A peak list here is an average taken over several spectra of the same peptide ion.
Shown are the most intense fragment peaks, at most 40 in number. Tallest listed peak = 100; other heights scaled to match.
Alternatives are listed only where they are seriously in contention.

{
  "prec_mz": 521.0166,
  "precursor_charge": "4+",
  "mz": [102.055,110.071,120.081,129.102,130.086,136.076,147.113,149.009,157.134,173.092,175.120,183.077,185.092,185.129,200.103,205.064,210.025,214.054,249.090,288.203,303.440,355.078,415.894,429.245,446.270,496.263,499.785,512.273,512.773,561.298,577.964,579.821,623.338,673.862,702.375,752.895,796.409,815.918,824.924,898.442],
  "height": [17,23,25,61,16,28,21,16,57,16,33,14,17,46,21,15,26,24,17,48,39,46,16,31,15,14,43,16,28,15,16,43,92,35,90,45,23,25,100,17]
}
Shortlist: {"IATM(+15.99)GSTGTSSTRLHFEIR": 0.99}
Theoretical neutral mass: 2080.0371 Da | Matched intensity: 61% | Cleavages seen: 11 of 18 | Protein match: Murein hydrolase activator NlpD (nlpD, P0ADA3) | Location: 346-364 | Species: Escherichia coli
Ion assignments: {"824.924": "y15++", "623.338": "y10++", "702.375": "y12++", "157.134": "a2", "288.203": "y2", "185.129": "b2", "752.895": "y13++", "579.821": "y9++", "673.862": "y11++", "175.120": "y1", "120.081": "imm. F", "815.918": "y15-H2O++", "796.409": "y14++", "110.071": "imm. H", "102.055": "imm. E", "249.090": "internal-TM(+15.99)", "898.442": "y16++", "415.894": "y10+++", "173.092": "internal-AT", "205.064": "internal-M(+15.99)G"}

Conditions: The sample comes from Escherichia coli. Spectra were acquired by HCD fragmentation.